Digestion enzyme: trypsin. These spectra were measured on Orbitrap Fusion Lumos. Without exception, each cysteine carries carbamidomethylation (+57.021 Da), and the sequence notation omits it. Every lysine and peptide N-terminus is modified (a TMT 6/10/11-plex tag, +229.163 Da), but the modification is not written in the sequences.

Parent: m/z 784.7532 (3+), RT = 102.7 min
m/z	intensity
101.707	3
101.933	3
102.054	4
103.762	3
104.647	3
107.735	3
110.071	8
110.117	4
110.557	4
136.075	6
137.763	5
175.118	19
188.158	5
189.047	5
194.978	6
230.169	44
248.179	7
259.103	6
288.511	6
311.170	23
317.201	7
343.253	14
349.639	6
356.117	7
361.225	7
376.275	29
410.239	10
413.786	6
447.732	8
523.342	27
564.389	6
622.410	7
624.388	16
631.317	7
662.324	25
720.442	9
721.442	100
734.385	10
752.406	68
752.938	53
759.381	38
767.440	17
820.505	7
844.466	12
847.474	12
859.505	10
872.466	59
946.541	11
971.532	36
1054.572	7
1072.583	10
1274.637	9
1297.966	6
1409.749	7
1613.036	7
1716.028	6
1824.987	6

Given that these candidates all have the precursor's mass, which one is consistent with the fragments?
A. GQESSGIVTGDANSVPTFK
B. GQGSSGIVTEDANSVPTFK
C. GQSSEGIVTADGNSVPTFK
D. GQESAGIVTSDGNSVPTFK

The answer is D. The counts of b and y ions that match are 7 for A, 6 for B, 7 for C and 12 for D.

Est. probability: 99%
Marked peaks:
y1	376.275
y2	523.342
y3	624.388
y4	721.442
y4²⁺	361.225
y5	820.505
b4	631.317
b6	759.381
b7	872.466
b8	971.532
b9	1072.583
b11	1274.637
b9-H2O	1054.572
a7	844.466
internal GNS	259.103
immonium E	102.054
whole tag	230.169